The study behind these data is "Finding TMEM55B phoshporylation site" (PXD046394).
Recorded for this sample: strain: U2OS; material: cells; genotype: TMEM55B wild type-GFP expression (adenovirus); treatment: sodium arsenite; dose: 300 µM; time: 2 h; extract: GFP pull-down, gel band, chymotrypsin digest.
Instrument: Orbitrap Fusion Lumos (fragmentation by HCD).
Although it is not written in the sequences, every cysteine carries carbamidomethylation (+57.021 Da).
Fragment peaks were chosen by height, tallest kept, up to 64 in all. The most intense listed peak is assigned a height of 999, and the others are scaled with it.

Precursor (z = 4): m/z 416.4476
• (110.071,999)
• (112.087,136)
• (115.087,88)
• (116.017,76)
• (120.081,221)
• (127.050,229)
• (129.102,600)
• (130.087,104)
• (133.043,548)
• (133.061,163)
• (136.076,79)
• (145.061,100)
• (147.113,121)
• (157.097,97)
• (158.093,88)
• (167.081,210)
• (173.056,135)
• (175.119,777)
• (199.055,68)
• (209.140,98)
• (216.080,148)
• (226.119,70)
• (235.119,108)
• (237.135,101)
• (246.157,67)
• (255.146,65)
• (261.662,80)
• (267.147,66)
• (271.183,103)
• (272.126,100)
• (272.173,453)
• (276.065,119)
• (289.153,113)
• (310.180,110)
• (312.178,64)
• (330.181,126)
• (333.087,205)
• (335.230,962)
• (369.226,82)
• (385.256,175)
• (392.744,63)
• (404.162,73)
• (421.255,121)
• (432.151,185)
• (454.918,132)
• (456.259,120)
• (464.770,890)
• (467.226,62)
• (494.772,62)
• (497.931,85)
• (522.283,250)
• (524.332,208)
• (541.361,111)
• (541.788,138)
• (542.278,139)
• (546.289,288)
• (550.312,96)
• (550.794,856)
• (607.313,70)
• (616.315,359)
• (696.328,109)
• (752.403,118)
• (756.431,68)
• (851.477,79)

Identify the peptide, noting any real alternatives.
1) VGDCMGDSGDKPLRR: firm, 99%

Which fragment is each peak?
[(112.09, "imm R-NH3"), (127.05, "SG-H2O internal"), (129.10, "a2"), (133.04, "imm C(cam)"), (145.06, "SG internal"), (157.10, "b2"), (158.09, "y1-NH3"), (173.06, "GD internal"), (175.12, "y1"), (271.18, "y4++"), (272.13, "b3"), (276.07, "DC internal"), (310.18, "y8+++"), (333.09, "GDC internal"), (335.23, "y5++"), (392.74, "y6++"), (404.16, "a4"), (421.26, "y7++"), (432.15, "b4"), (456.26, "y8-NH3++"), (464.77, "y8++"), (522.28, "y9++"), (524.33, "y4-NH3"), (541.36, "y4"), (541.79, "y10-H2O++"), (542.28, "y10-NH3++"), (550.79, "y10++"), (607.31, "y11-H2O++"), (616.32, "y11++"), (696.33, "y12++")]

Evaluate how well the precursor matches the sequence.
Error in ppm: 0.0 (calculated m/z 416.4476).

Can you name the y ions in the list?
y1, y4, y5, y6, y7, y8, y9, y10, y11 and y12.